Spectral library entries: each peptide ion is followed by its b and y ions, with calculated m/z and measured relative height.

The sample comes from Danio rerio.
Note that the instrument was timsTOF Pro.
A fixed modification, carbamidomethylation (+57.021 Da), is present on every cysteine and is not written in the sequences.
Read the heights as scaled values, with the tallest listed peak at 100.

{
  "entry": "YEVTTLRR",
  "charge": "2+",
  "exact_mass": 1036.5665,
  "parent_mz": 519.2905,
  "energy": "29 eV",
  "m_z": [293.1132, 331.2201, 392.1816, 444.3041, 493.2293, 545.3518, 646.3995, 745.4679, 863.4622, 874.5105],
  "relInt": [72, 34, 48, 29, 8, 38, 100, 50, 27, 29],
  "assignment": ["b2", "y2", "b3", "y3", "b4", "y4", "y5", "y6", "b7", "y7"]
}

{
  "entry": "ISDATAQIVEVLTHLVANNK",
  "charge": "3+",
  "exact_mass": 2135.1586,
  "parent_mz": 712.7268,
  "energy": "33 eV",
  "m_z": [201.1234, 261.1557, 316.1503, 375.1987, 387.1874, 398.2272, 446.2358, 448.7511, 488.2351, 505.2931, 545.3042, 554.8273, 559.2722, 619.3486, 658.3882, 668.8828, 687.3308, 725.4248, 789.4541, 795.4471, 796.4381, 800.4149, 824.9727, 875.4965, 881.4909, 896.4948, 911.0151, 968.5286, 1009.5789, 1012.0446, 1108.6473, 1237.6899, 1336.7583],
  "relInt": [26, 39, 60, 49, 36, 36, 100, 71, 35, 24, 35, 44, 15, 30, 43, 62, 20, 61, 69, 30, 33, 8, 39, 66, 10, 10, 33, 24, 40, 30, 27, 8, 20],
  "assignment": ["b2", "y2", "b3", "y3", "b4", "y7++", "y4", "y8++", "b5", "y9++", "y5", "y10++", "b6", "y11++", "y6", "y12++", "b7", "y13++", "y14++", "y7", "b15++", "b8", "y15++", "y16++", "b17++", "y8", "y17++", "y18++", "y9", "y19++", "y10", "y11", "y12"]
}

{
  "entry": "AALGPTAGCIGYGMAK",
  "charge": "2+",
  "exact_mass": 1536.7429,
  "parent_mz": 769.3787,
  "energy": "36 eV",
  "m_z": [256.1656, 313.1870, 349.1904, 406.2119, 410.2398, 511.2875, 569.2752, 582.3246, 626.2966, 639.3461, 739.3807, 899.4114, 912.4608, 956.4329, 969.4822, 1027.4700, 1225.5704, 1282.5919],
  "relInt": [81, 94, 48, 100, 39, 15, 61, 60, 29, 15, 87, 56, 15, 94, 32, 89, 21, 40],
  "assignment": ["b3", "b4", "y3", "y4", "b5", "b6", "y5", "b7", "y6", "b8", "y7", "y8", "b10", "y9", "b11", "y10", "y12", "y13"]
}

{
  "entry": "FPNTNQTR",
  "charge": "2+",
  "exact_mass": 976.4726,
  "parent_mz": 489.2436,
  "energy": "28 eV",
  "m_z": [245.1284, 276.1666, 359.1714, 404.2252, 460.2191, 518.2681, 619.3158, 733.3588, 830.4115],
  "relInt": [16, 22, 22, 34, 13, 51, 51, 100, 20],
  "assignment": ["b2", "y2", "b3", "y3", "b4", "y4", "y5", "y6", "y7"]
}

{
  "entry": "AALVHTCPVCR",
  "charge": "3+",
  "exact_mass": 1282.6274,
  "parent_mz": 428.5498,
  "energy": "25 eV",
  "m_z": [335.1496, 346.1544, 396.6782, 434.2180, 465.2076, 514.7419, 531.2708, 571.2839, 593.3406, 606.8024, 691.3015, 753.3712, 792.3491, 929.4080, 1028.4764],
  "relInt": [7, 11, 17, 31, 100, 33, 41, 42, 17, 26, 29, 11, 17, 11, 17],
  "assignment": ["y2", "y5++", "y6++", "y3", "y7++", "y8++", "y4", "y9++", "b6", "y10++", "y5", "b7", "y6", "y7", "y8"]
}

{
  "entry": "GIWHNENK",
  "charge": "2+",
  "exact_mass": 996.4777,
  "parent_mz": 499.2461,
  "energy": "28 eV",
  "m_z": [261.1557, 357.1921, 390.1983, 494.2510, 504.2412, 608.2939, 641.3002, 737.3365, 827.3795, 851.3795, 940.4636],
  "relInt": [22, 8, 31, 18, 49, 10, 100, 16, 32, 16, 13],
  "assignment": ["y2", "b3", "y3", "b4", "y4", "b5", "y5", "b6", "y6", "b7", "y7"]
}

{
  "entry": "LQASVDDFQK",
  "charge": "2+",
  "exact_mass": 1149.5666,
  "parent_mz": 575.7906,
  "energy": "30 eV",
  "m_z": [242.1499, 313.1870, 400.2191, 422.2398, 537.2667, 652.2937, 751.3621, 838.3941, 876.4098, 909.4312, 1004.4683, 1037.4899],
  "relInt": [24, 53, 22, 37, 38, 68, 30, 38, 9, 100, 7, 11],
  "assignment": ["b2", "b3", "b4", "y3", "y4", "y5", "y6", "y7", "b8", "y8", "b9", "y9"]
}

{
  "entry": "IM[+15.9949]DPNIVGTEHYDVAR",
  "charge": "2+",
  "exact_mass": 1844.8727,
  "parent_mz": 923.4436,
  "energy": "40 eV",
  "m_z": [246.1561, 261.1267, 345.2245, 376.1537, 460.2514, 587.2494, 623.3148, 700.3334, 760.3737, 799.4019, 856.4233, 889.4163, 990.4639, 1047.4854, 1146.5538, 1223.5725, 1259.6378, 1671.7683],
  "relInt": [40, 42, 40, 100, 75, 50, 52, 48, 21, 38, 34, 36, 12, 43, 36, 10, 21, 8],
  "assignment": ["y2", "b2", "y3", "b3", "y4", "b5", "y5", "b6", "y6", "b7", "b8", "y7", "y8", "y9", "y10", "b11", "y11", "b15"]
}

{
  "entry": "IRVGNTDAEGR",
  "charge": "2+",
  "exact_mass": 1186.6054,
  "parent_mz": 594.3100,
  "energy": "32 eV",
  "m_z": [232.1404, 270.1924, 361.1830, 369.2609, 426.2823, 432.2201, 540.3253, 547.2471, 641.3729, 648.2947, 756.3999, 762.3376, 819.3591, 827.4370, 918.4276, 956.4796, 1013.5010],
  "relInt": [19, 27, 36, 41, 22, 46, 26, 17, 19, 20, 100, 18, 32, 7, 21, 36, 35],
  "assignment": ["y2", "b2", "y3", "b3", "b4", "y4", "b5", "y5", "b6", "y6", "b7", "y7", "y8", "b8", "y9", "b9", "b10"]
}

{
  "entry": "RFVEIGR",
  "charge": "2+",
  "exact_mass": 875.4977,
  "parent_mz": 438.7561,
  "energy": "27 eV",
  "m_z": [304.1768, 345.2245, 403.2452, 474.2671, 532.2878, 573.3355, 645.3719, 702.3933, 720.4039],
  "relInt": [43, 73, 49, 56, 100, 94, 38, 90, 84],
  "assignment": ["b2", "y3", "b3", "y4", "b4", "y5", "b5", "b6", "y6"]
}